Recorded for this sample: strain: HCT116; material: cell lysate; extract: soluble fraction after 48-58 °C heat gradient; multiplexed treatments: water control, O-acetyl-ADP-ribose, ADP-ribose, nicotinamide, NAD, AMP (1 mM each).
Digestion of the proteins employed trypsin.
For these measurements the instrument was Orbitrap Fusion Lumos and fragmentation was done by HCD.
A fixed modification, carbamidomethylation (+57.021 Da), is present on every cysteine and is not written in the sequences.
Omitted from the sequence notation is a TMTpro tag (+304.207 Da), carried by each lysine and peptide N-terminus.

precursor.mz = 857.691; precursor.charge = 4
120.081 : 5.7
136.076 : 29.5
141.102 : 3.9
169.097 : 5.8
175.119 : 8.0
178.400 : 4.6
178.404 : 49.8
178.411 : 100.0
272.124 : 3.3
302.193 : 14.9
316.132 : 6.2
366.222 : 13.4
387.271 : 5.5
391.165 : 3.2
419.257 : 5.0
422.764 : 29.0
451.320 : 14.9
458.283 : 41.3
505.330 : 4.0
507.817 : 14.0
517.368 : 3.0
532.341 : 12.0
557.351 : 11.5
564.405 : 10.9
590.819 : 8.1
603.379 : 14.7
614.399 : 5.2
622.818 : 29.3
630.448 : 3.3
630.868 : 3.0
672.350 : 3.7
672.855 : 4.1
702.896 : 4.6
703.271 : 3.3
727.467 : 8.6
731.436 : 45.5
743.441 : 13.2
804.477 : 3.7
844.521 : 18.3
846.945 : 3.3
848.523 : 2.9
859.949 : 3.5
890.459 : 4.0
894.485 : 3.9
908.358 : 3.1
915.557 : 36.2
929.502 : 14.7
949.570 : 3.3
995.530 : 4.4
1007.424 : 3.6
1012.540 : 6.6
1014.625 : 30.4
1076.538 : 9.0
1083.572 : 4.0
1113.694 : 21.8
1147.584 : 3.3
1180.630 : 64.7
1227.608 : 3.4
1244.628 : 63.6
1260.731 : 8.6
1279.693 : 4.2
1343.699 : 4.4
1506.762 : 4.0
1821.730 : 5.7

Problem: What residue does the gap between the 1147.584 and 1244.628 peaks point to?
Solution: The distance between the peaks is 97.044, which fits the residue mass of proline (P), 97.053.

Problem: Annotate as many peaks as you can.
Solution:
mz,ion
175.119,y1 +R
387.271,y3 +IV
614.399,y5 +NI
743.441,y6 +E
929.502,y8 +AD
1076.538,y9 +M[Oxidation]
1147.584,y10 +A
1244.628,y11 +P
622.818,y11++
1343.699,y12 +V
672.350,y12++
1506.762,y13 +Y
419.257,b1 +N
532.341,b2 +I
603.379,b3 +A
731.436,b4 +Q
844.521,b5 +I
915.557,b6 +A
1014.625,b7 +V
1113.694,b8 +V
1260.731,b9 +M[Oxidation]
1012.540,y9-CH4SO
1083.572,y10-CH4SO
1180.630,y11-CH4SO
1227.608,y11-NH3
590.819,y11-CH4SO++
1279.693,y12-CH4SO
141.102,int(PA-CO)
169.097,int(PA)
316.132,int(PAM[Oxidation])
391.165,int(VM[Oxidation]GS)
136.076,imm(Y)
672.855,y12++ 13C

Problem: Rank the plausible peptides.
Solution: NIAQIAVVM[Oxidation]GSCTAGGAYVPAM[Oxidation]ADENIIVR (confidence 99%)

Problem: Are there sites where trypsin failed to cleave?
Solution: Zero missed sites.

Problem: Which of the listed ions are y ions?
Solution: y1, y3, y5, y6, y8, y9, y10, y11, y12 and y13.

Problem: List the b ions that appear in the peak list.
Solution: b1, b2, b3, b4, b5, b6, b7, b8 and b9.

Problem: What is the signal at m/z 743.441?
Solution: m/z 743.441: y6, the last 6 residues (ENIIVR), charge 1+.